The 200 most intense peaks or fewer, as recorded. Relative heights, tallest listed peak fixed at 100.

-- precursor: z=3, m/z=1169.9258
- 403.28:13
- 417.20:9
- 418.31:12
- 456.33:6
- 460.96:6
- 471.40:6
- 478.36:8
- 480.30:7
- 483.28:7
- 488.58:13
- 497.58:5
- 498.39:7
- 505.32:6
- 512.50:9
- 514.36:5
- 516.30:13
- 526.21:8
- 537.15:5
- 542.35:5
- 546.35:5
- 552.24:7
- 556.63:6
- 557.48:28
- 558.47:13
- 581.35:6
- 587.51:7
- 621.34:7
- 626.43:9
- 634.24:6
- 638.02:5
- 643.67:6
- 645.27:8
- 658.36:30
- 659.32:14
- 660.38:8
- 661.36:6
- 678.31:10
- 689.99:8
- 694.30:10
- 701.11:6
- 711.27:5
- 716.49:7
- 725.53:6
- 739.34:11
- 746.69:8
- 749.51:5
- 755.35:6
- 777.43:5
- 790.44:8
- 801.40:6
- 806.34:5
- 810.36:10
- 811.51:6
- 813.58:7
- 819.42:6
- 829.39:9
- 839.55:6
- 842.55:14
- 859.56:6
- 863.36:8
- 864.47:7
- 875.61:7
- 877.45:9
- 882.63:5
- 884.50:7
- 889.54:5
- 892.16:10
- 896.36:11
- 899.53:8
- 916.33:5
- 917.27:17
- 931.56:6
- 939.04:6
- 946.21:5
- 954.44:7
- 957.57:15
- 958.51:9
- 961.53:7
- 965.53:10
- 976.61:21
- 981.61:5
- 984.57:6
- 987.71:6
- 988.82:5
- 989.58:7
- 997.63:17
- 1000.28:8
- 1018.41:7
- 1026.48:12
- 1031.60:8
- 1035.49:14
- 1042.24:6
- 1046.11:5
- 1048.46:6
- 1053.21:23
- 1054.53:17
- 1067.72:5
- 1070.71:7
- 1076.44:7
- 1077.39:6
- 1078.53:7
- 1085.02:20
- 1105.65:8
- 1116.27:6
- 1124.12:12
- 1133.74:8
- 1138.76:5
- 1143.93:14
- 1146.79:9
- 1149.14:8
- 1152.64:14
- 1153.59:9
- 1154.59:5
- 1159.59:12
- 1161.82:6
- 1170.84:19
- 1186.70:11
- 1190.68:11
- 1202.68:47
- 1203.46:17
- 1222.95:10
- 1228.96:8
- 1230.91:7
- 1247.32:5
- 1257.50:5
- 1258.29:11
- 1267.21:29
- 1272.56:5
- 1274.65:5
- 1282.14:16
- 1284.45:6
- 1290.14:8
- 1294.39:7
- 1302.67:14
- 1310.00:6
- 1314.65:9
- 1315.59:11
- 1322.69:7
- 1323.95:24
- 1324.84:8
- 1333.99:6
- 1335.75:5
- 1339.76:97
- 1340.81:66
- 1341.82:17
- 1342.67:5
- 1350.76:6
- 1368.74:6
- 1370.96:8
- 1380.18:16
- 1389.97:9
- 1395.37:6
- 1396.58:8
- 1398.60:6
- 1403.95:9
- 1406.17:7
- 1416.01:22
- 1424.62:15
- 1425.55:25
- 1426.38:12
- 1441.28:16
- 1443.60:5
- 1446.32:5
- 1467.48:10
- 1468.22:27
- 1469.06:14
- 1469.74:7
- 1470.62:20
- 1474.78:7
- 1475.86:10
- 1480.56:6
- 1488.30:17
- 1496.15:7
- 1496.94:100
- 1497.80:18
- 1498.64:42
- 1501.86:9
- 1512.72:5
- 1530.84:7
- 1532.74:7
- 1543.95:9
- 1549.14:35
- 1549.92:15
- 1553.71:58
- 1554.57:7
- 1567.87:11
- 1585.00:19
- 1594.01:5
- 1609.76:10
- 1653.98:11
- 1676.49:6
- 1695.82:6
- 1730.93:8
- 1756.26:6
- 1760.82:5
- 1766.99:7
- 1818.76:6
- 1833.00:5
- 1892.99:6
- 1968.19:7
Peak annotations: -
Likeliest peptide: none found
Measured neutral mass: 3506.756 Da

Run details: In terms of species, the sample is from Cutibacterium granulosum DSM 20700. Digestion was done with trypsin. MS instrument: Orbitrap Fusion Lumos | fragmentation: CID. MS2 resolution: low (0.5 m/z tolerance).